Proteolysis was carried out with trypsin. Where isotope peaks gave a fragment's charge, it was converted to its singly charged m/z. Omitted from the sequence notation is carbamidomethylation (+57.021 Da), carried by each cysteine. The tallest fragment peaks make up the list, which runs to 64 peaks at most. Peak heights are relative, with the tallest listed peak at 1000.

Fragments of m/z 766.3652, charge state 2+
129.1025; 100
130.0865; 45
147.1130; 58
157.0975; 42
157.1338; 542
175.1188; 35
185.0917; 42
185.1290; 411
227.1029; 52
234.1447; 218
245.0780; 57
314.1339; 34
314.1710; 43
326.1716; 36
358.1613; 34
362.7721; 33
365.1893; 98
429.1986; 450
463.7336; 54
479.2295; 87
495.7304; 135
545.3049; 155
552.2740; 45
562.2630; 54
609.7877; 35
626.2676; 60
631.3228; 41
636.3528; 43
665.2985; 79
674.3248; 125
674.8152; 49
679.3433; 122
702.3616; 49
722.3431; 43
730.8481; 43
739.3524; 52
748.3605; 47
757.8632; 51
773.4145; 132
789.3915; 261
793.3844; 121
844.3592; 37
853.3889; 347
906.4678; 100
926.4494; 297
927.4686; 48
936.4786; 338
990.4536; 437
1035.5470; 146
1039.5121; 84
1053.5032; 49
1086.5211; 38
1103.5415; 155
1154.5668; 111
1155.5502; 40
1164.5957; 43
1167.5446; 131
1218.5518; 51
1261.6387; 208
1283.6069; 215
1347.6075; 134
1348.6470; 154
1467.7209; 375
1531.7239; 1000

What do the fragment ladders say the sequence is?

Converting the precursor at m/z 766.3652 (2+) to neutral mass gives 1530.716 Da.

Here is the y series, read from the C-terminus and starting from water plus a proton (19.018):
y1 147.1130: +128.0952 = K
y2 234.1447: +87.0317 = S
y3 365.1893: +131.0446 = M
y4 479.2295: +114.0402 = N
y5 626.2676: +147.0381 = M(+15.99)
y6 739.3524: +113.0848 = L/I
y7 853.3889: +114.0365 = N
y8 990.4536: +137.0647 = H
y9 1103.5415: +113.0879 = L/I
y10 1218.5518: +115.0103 = D
y11 1347.6075: +129.0557 = E
Delta mass, final y ion to intact peptide (MH+): 184.12 = possibly A + L/I (order not shown)

b ladder as read from the N-terminus, with a proton (1.007) as the base:
b2 185.1290: +184.1217 = possibly A + L/I (order not shown)
b3 314.1710: +129.0420 = E
b4 429.1986: +115.0276 = D
b6 679.3433: +250.1447 = possibly H + L/I (order not shown)
b7 793.3844: +114.0411 = N
b8 906.4678: +113.0834 = L/I
b9 1053.5032: +147.0354 = M(+15.99)
b10 1167.5446: +114.0414 = N
The last b ion falls 346.17 short of MH+ minus water, which corresponds to an unresolved gap

Partial sequence: [184.1217 Da]EDLHNLM[Oxidation]NMSK. Each L may be isoleucine.

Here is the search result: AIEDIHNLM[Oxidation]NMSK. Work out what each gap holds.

- AI: calculated 184.121, observed 184.1217
The peptide's calculated mass is 1530.717 Da.

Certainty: confident
Marked peaks:
129.1025 → y1-H2O
130.0865 → y1-NH3
147.1130 → y1
157.1338 → a2
185.1290 → b2
234.1447 → y2
245.0780 → ED internal
314.1710 → b3
358.1613 → IED internal
365.1893 → y3
429.1986 → b4
463.7336 → y8-CH4SO++
479.2295 → y4
495.7304 → y8++
552.2740 → y9++
562.2630 → y5-CH4SO
609.7877 → y10++
626.2676 → y5
665.2985 → y11-H2O++
679.3433 → b6
722.3431 → y12-NH3++
730.8481 → y12++
739.3524 → y6
757.8632 → precursor-NH3++
789.3915 → y7-CH4SO
793.3844 → b7
853.3889 → y7
906.4678 → b8
926.4494 → y8-CH4SO
990.4536 → y8
1053.5032 → b9
1086.5211 → y9-NH3
1103.5415 → y9
1154.5668 → y10-CH4SO
1167.5446 → b10
1218.5518 → y10
1283.6069 → y11-CH4SO
1347.6075 → y11
1531.7239 → precursor